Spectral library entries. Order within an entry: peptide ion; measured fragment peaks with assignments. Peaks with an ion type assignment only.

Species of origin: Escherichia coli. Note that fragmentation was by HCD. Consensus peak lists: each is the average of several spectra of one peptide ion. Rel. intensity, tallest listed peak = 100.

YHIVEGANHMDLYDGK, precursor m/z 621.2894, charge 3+
110.072 53 imm H
129.102 31 y(1)-H2O
130.086 11 y(1)-NH3
136.076 25 imm Y
147.113 22 y(1)
185.165 16 IV-CO internal
186.124 9 y(2)-H2O
204.134 54 y(2)
213.160 8 IV internal
223.155 11 HI-CO internal
251.150 9 HI internal
273.135 23 a(2)
301.129 100 b(2)
319.161 15 y(3)
414.213 28 b(3)
482.224 8 y(4)
489.720 6 y(8)²⁺
566.935 12 y(15)³⁺
595.309 9 y(5)
610.771 9 y(11)²⁺
634.277 5 b(11)²⁺
666.286 5 y(12)-H2O²⁺
675.292 9 y(12)²⁺
710.338 18 y(6)
724.828 16 y(13)²⁺
781.367 14 y(14)²⁺
841.374 15 y(7)
884.427 6 b(8)
978.436 5 y(8)
1220.539 5 y(11)
1349.577 5 y(12)
Probability correct: 99%

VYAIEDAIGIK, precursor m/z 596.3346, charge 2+
185.128 3 AI internal
207.113 9 YA-CO internal
215.139 1 IE-CO internal
235.109 7 YA internal
235.144 100 a(2)
243.134 2 IE internal
245.075 1 ED internal
260.196 3 y(2)
263.139 51 b(2)
316.114 1 EDA internal
317.219 17 y(3)
334.176 28 b(3)
357.178 2 DAIG internal
429.752 3 y(8)²⁺
430.247 1 y(8)²⁺ isotope
430.303 8 y(4)
501.341 10 y(5)
616.368 14 y(6)
727.401 4 y(7)-H2O
745.409 39 y(7)
858.493 39 y(8)
929.530 97 y(9)
1092.590 17 y(10)
Probability correct: 99%

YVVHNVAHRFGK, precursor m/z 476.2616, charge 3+
110.072 39 imm H
120.081 6 imm F
129.102 43 y(1)-H2O
130.086 9 y(1)-NH3
136.076 100 imm Y
147.113 16 y(1)
186.123 4 y(2)-H2O
204.134 4 y(2)
209.140 6 VH-CO internal
235.144 56 a(2)
237.134 22 VH internal
252.109 7 HN internal
263.139 15 b(2)
336.203 3 VVH internal
355.861 6 y(9)³⁺
388.884 6 y(10)³⁺
464.759 7 y(8)²⁺
524.778 6 y(9)-NH3²⁺
533.289 37 y(9)²⁺
574.315 8 y(10)-NH3²⁺
582.823 31 y(10)²⁺
632.358 11 y(11)²⁺
644.362 12 y(5)
695.355 4 b(6)-NH3
715.399 16 y(6)
814.472 9 y(7)
911.486 3 y(8)-NH3
928.510 22 y(8)
Probability correct: 99%

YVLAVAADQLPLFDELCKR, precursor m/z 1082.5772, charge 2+
101.071 15 imm Q
102.055 9 imm E
120.081 40 imm F
136.075 100 imm Y
157.133 11 LA-CO internal
175.119 29 y(1)
185.128 35 LA internal
185.164 8 VL-CO internal
213.159 14 VL internal
215.139 11 EL-CO internal
235.143 67 a(2)
243.133 9 EL internal
244.092 11 DQ internal
258.108 7 AAD internal
263.138 85 b(2)
315.129 7 ADQ internal
355.233 10 LAVA internal
376.222 48 b(3)
419.264 14 a(4)
447.259 35 b(4)
473.239 8 PLFD internal
519.305 14 y(4)
546.328 7 b(5)
648.348 40 y(5)
763.374 8 y(6)
1103.554 7 y(9)-NH3
1120.580 71 y(9)
1233.661 12 y(10)
1344.696 9 y(11)-NH3
1361.720 12 y(11)
1476.745 11 y(12)
1547.778 11 y(13)
1618.821 17 y(14)
Probability correct: 99%

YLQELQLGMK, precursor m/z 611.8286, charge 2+
86.097 65 imm L/I
101.071 20 imm Q
102.055 4 imm E
104.053 5 imm M
129.102 8 y(1)-H2O
130.086 6 y(1)-NH3
136.076 100 imm Y
143.118 6 LG-CO internal
147.113 13 y(1)
171.113 3 LG internal
215.139 3 EL-CO internal
225.123 3 EL-H2O internal
243.134 4 EL internal
249.159 68 a(2)
258.108 5 QE internal
277.154 13 b(2)
278.153 5 y(2)
335.174 14 y(3)
405.213 4 b(3)
448.258 16 y(4)
464.748 5 y(8)-H2O²⁺
559.291 4 y(5)-NH3
576.316 9 y(5)
689.401 13 y(6)
818.443 19 y(7)
929.476 14 y(8)-NH3
946.502 23 y(8)
1059.587 3 y(9)
Probability correct: 99%